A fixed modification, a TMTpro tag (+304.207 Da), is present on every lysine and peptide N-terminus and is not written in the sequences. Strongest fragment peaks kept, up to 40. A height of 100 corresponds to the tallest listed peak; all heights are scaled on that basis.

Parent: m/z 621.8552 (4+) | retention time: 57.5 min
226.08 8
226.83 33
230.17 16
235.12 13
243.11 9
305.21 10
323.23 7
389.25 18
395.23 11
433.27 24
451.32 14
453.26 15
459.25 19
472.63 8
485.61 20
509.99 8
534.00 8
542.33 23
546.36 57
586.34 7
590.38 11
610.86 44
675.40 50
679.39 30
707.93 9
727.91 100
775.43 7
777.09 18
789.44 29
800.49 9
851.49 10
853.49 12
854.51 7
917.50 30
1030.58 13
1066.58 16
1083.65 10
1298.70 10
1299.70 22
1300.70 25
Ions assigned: 389.25 [y_3 +TLR], 1083.65 [y_6 +FKD], 542.33 [y_6 2+], 610.86 [y_7 2+ +H], 679.39 [y_8 2+ +H], 453.26 [y_8 3+], 727.91 [y_9 2+ +P], 485.61 [y_9 3+], 433.27 [b_2 +AG], 546.36 [b_3 +L], 675.40 [b_4 +E], 789.44 [b_5 +N], 917.50 [b_6 +Q], 1030.58 [b_7 +L], 235.12 [internal PH], 243.11 [internal NQ], 305.21 [cleaved tag]
Candidate: AGLENQLPHHFKDTLR (very high, 99%)
PTMs: only the fixed ones
Elemental formula: C99[13C]14H180N28[15N]4O30
Precursor error: +0.9 ppm
Intensity explained: 63%
Neutral mass: 2483.392 Da

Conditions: The proteins had been digested by trypsin. Which instrument? Orbitrap Fusion Lumos.